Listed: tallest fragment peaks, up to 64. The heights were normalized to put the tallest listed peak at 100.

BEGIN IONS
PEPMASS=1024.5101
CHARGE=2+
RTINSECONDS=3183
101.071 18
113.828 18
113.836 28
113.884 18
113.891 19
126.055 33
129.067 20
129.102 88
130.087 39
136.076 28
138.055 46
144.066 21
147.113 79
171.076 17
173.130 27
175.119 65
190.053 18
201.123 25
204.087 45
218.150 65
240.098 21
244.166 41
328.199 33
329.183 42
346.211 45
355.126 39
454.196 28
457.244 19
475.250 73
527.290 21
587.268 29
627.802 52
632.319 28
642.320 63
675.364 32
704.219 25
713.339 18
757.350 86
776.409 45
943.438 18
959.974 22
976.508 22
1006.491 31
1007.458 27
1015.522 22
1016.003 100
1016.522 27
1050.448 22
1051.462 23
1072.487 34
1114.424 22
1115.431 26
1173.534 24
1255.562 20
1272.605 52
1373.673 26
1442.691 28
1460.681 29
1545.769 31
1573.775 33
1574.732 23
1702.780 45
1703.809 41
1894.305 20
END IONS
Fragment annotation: 101.07 [imm. Q], 129.10 [y1-H2O], 130.09 [y1-NH3], 147.11 [y1], 201.12 [y2-NH3], 218.15 [y2], 328.20 [y3-H2O], 329.18 [y3-NH3], 346.21 [y3], 457.24 [y4-H2O], 475.25 [y4], 527.29 [b4], 587.27 [b10 2+], 627.80 [b11-H2O 2+], 642.32 [b5], 675.36 [y6], 757.35 [b6], 776.41 [y7], 943.44 [b8], 959.97 [y17 2+], 1015.52 [p-H2O 2+], 1016.00 [p-NH3 2+], 1072.49 [b9], 1173.53 [b10], 1255.56 [b11-NH3], 1272.61 [b11], 1373.67 [b12], 1442.69 [b13-H2O], 1460.68 [b13], 1545.77 [a14], 1573.78 [b14], 1702.78 [b15]
Possible identities:
#1 ERLQDDSVETVTSIEQAK [99%]
Modifications: none
Elemental formula: C84H142N24O35
Calculated monoisotopic mass: 2047.0069 Da
Mass error: -0.6 ppm
Matched intensity: 60%
Backbone bonds with an ion: 14 of 17
Organism: Homo sapiens
Observed mass: 2047.006 Da

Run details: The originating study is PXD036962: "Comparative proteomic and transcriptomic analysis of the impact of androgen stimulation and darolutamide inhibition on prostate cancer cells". The sample was obtained from Homo sapiens. Sample details: strain: VCaP; material: prostate cancer cell line. Enzyme used for proteolysis: trypsin. Mass spectrometer Q Exactive Plus, fragmentation HCD.